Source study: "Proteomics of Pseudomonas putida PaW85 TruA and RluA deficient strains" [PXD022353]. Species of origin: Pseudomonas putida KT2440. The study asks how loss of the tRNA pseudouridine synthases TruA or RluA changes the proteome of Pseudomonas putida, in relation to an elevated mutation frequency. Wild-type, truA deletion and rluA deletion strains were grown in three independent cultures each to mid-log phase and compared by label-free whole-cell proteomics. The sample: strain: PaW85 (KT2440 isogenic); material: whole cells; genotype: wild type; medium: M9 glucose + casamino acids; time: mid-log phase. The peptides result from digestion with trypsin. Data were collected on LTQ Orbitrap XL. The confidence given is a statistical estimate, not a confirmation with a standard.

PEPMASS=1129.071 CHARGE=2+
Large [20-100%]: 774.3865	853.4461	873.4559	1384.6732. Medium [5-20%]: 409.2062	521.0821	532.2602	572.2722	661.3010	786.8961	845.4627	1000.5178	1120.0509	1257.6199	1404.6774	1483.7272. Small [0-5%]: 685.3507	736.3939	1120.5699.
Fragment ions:
y3 +FDK	409.2062
y4 +Y	572.2722
y5 +L	685.3507
y7 +PA	853.4461
y8 +F	1000.5178
y12	1384.6732
y13 +V	1483.7272
b5	532.2602
b6 +E	661.3010
b7 +L	774.3865
b8 +V	873.4559
b12	1257.6199
b13 +F	1404.6774
b15++ +PA	786.8961
a8	845.4627
precursor-H2O++	1120.0509
precursor-NH3++	1120.5699
Best hit: HGLSHELVPTADFPALYFDK
Confidence in the match: 0.90
PTMs: none; Intensity explained: 97%; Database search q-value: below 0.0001; Source protein: N-carbamoyl-beta-alanine amidohydrolase/allantoine amidohydrolase 2 (hyuC, Q88FQ3); Species: Pseudomonas putida; Observed mass: 2256.127 Da; Residues the ladder does not order: H1-H5, P9-D12, P14-A15, F18-K20